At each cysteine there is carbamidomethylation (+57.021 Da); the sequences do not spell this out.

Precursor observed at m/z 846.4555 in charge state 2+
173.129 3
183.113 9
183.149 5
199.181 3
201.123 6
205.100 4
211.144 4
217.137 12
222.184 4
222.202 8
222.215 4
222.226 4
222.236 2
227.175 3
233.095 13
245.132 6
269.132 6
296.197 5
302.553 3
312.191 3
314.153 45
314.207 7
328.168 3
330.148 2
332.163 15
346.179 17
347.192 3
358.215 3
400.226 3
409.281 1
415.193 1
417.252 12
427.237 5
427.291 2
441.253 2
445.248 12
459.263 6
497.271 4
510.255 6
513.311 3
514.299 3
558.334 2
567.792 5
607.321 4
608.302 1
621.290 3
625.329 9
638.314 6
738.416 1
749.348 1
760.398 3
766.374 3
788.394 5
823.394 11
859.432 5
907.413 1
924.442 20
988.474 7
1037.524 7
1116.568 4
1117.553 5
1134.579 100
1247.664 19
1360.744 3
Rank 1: no peptide assigned
Precursor neutral mass: 1690.896 Da

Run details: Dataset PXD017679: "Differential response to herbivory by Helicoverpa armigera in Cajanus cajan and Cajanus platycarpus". Species: Cajanus cajan. Digestion enzyme: trypsin. The measurements were made on Q Exactive HF.